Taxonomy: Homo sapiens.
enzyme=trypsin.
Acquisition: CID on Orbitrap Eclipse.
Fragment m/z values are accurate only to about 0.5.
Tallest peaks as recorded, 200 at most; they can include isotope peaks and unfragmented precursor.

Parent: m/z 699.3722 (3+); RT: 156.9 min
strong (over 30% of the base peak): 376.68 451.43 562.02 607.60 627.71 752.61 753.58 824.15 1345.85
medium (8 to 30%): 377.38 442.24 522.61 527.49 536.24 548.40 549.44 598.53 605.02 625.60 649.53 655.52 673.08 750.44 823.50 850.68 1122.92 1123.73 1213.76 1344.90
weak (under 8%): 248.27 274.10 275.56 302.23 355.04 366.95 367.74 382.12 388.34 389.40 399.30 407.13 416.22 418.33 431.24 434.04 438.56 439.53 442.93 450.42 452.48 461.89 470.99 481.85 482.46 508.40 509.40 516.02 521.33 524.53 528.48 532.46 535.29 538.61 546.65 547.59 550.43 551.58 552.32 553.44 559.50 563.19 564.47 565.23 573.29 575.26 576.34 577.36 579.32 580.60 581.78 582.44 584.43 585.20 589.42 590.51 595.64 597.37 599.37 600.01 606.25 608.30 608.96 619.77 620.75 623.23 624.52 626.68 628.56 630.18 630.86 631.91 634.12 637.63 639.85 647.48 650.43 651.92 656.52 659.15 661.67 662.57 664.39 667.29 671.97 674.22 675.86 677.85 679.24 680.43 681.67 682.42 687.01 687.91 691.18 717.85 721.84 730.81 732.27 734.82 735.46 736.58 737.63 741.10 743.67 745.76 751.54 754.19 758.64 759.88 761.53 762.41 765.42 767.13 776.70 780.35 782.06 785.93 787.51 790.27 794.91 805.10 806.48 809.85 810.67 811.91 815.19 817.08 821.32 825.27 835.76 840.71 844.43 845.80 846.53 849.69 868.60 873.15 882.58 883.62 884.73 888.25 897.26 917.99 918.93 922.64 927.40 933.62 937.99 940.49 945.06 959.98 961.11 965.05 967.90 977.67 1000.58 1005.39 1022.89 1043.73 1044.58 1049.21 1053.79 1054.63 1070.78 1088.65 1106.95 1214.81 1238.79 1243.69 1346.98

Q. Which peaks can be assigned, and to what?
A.
418.33 → b_1
442.24 → y_5^2+
451.43 → y_1
452.48 → y_1 13C
522.61 → y_6^2+
527.49 → b_7^2+
598.53 → y_2
599.37 → y_2 13C
607.60 → b_8^2+
655.52 → y_3
656.52 → y_3 13C
673.08 → b_9^2+
752.61 → y_4
753.58 → y_4 13C
823.50 → b_12^2+
883.62 → y_5
1043.73 → y_6
1053.79 → b_7
1054.63 → b_7 13C
1213.76 → b_8
1214.81 → b_8 13C
1344.90 → b_9

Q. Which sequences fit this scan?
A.
1) (tmtpro)-IGGFTC(cam)LC(cam)MPGFK(tmtpro)	very strong, 99%

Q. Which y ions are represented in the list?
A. y1, y2, y3, y4, y5 and y6.

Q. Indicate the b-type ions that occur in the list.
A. b1, b7, b8, b9 and b12.